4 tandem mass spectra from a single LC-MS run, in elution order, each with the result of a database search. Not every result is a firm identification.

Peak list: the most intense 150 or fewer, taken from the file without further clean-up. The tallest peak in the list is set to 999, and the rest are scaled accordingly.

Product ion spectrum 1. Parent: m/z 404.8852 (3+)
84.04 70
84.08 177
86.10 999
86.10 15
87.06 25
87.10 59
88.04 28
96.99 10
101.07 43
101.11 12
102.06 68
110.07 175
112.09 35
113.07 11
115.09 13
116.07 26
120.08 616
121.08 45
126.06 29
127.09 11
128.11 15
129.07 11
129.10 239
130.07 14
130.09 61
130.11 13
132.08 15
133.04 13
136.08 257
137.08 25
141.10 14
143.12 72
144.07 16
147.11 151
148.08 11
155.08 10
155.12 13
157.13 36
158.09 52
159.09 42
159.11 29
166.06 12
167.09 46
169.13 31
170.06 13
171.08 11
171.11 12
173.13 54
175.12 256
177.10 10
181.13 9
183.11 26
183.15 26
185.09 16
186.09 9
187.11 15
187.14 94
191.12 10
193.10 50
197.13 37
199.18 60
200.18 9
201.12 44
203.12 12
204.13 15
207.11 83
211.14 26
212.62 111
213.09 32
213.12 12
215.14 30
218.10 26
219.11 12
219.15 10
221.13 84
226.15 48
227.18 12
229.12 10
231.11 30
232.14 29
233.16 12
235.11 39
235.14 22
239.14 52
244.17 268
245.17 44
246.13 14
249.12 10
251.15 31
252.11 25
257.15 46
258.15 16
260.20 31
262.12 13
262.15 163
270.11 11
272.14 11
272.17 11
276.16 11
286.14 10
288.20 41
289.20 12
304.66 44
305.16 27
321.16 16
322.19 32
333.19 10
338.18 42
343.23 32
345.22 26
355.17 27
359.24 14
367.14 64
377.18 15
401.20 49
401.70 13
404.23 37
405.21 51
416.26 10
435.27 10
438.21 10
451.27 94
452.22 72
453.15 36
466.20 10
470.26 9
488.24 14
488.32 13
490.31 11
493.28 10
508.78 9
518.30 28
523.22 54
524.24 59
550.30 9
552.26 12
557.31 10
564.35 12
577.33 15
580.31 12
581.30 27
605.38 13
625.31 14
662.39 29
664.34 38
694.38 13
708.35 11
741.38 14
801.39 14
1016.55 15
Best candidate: SIEASVDVPAPK
Match probability: 60%
Explained peaks: 86.10: imm(L/I) | 244.17: y2 | 129.10: y1-H2O | 84.08: imm(K-NH3) | 147.11: y1 | 84.04: imm(E-H2O) | 102.06: imm(E) | 130.09: y1-NH3 | 87.10: imm(L/I) iso1 | 173.13: a2 | 401.20: b4 | 226.15: y2-H2O | 245.17: y2 iso1 | 201.12: b2 | 338.18: y10³⁺ | 88.04: imm(D) | 183.11: b2-H2O | 258.15: int(ASV) | 488.24: b5 | 801.39: b8 | 130.11: y1-H2O iso1 | 101.11: imm(K)

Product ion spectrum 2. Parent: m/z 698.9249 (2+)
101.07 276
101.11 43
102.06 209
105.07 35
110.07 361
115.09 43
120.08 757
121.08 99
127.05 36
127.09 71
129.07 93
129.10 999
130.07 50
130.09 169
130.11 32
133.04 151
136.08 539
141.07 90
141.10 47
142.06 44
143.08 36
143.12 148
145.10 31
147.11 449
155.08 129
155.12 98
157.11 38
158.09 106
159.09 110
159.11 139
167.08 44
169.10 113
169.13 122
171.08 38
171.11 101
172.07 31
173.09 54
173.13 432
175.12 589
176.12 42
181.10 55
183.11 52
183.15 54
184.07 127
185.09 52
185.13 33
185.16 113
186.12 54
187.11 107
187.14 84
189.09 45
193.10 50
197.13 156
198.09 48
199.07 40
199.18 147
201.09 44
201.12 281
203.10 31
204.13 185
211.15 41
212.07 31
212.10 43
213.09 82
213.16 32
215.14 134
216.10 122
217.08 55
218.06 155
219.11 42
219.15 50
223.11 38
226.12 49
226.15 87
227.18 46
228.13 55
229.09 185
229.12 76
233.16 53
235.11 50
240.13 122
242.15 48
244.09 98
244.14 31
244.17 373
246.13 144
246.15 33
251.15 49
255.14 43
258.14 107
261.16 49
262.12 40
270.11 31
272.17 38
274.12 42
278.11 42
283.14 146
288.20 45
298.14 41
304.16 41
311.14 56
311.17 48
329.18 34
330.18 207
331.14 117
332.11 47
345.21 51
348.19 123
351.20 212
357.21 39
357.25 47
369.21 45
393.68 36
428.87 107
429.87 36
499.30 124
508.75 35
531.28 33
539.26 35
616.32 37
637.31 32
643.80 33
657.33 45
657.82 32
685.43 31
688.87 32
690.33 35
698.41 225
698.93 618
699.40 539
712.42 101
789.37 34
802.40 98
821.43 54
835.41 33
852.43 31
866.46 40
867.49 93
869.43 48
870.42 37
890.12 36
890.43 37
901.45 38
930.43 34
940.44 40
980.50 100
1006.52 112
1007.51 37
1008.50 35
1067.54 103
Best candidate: KEVELIIQVTPK
Match probability: 90%
Precursor mass error: +1.1 ppm
Intensity explained: 23%
Explained peaks: 129.10: y1-H2O | 698.93: precursor²⁺ | 147.11: y1 | 244.17: y2 | 101.07: imm(Q) | 102.06: imm(E) | 130.09: y1-NH3 | 240.13: b2-H2O | 258.14: b2 | 712.42: b6 | 226.15: y2-H2O | 345.21: y3 | 101.11: a1 | 357.21: b3 | 130.11: y1-H2O iso1 | 685.43: y6

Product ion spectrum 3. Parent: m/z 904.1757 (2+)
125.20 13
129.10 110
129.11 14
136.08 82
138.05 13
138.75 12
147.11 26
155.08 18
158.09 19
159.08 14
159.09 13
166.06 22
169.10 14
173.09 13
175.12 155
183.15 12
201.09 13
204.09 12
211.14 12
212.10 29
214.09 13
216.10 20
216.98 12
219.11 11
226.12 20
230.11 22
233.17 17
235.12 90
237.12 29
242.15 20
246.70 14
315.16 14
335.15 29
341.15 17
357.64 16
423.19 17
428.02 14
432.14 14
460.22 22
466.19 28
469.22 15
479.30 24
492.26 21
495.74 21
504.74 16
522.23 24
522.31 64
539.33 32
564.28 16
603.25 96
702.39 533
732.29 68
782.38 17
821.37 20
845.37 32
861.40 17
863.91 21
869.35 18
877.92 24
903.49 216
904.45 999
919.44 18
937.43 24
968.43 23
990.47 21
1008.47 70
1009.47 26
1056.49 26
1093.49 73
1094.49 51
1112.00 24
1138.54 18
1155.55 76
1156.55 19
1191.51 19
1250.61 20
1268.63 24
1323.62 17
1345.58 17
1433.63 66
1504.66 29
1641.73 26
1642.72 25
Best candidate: no peptide assigned

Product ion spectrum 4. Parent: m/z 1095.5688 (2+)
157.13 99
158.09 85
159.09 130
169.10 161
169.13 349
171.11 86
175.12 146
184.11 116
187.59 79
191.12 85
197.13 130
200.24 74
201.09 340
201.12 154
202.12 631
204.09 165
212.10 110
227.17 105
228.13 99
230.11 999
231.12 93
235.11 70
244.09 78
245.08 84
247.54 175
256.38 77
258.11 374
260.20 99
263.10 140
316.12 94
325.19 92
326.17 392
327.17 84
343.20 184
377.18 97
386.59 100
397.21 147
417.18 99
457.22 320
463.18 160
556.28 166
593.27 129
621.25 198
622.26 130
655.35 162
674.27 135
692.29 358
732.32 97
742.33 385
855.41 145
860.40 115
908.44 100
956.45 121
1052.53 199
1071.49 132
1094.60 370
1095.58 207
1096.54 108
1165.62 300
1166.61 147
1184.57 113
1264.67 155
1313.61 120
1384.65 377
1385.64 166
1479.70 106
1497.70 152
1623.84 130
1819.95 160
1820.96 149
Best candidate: AEGIPVEMVVIGDDSAFTVLK
Match probability: 90%
Precursor mass error: -2.7 ppm
Intensity explained: 36%
Explained peaks: 230.11: a3 | 326.17: int(PVE) | 258.11: b3 | 201.09: b2 | 457.22: int(PVEM) | 1165.62: y11 | 1095.58: precursor²⁺ | 1052.53: y10 | 556.28: int(PVEMV) | 655.35: int(PVEMVV) | 1819.95: y17 | 1264.67: y12 | 1820.96: y17 iso1 | 397.21: int(EGIP) | 1623.84: y15 | 908.44: b9-H2O | 260.20: y2 | 231.12: a3 iso1

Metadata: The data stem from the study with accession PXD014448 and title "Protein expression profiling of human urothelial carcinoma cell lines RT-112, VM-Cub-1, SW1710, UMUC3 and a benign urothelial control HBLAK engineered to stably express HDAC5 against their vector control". Source organism: Homo sapiens. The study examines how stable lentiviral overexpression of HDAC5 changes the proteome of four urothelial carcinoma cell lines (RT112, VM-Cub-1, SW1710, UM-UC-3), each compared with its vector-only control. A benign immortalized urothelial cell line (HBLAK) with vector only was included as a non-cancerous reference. Cells lysed in urea/thiourea/CHAPS buffer, proteins stacked in acrylamide gel, in-gel trypsin digestion; label-free LC-MS on Ultimate 3000 RSLC with 2 h gradient and Q Exactive Plus, data-dependent top10; MaxQuant LFQ. Sample conditions: strain: SW1710; material: cultured cells; genotype: empty vector control; health: urothelial carcinoma; medium: DMEM GlutaMAX with 10% fetal calf serum. The proteins were cleaved with trypsin. Spectra were acquired by HCD fragmentation.